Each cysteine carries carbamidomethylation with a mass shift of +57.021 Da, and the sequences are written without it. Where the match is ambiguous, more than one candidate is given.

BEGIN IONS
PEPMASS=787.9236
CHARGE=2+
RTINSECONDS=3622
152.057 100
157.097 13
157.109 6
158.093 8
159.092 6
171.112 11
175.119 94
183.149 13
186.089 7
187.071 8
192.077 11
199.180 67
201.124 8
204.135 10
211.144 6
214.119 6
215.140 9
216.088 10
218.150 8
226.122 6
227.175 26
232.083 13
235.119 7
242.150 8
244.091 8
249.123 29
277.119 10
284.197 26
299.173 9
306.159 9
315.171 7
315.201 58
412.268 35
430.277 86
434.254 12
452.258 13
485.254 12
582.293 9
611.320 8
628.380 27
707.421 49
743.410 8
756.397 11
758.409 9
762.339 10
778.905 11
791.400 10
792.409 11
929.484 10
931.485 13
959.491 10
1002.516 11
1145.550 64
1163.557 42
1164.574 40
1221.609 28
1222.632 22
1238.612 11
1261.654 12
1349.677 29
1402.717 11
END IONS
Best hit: GVVRPAYSEADIAAR
Certainty: highly likely
Other contenders: none
PTMs: none; Explained intensity: 31%; Backbone bonds with an ion: 6 of 14; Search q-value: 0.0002; Source protein: Amidase, hydantoinase/carbamoylase family (SPO3304, Q5LNA8); Organism: Ruegeria pomeroyi; Precursor neutral mass: 1573.833 Da; Order taken from the database: G1-V2, V3-R4, P5-Y7, S8-E9, A10-D11, I12-A14
Fragment matches: 175.12 (y1) | 430.28 (y4) | 1163.56 (y11) | 582.29 (y11²⁺) | 157.10 (b2) | 412.27 (b4) | 743.41 (b7) | 959.49 (b9) | 1145.55 (b11) | 157.11 (y1-H2O) | 158.09 (y1-NH3) | 778.91 (parent-H2O²⁺)

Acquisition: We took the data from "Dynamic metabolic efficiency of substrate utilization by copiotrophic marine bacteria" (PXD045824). The study's record names Alteromonas macleodii and Ruegeria pomeroyi DSS-3. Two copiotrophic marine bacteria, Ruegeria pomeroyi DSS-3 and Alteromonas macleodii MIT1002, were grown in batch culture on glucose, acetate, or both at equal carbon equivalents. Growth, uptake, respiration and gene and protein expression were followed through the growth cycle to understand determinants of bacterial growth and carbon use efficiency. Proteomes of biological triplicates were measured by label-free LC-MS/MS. Conditions of this sample: strain: DSS-3; material: cells; medium: glucose + acetate. The peptides result from digestion with trypsin. Measurements were performed with Orbitrap Fusion as the instrument.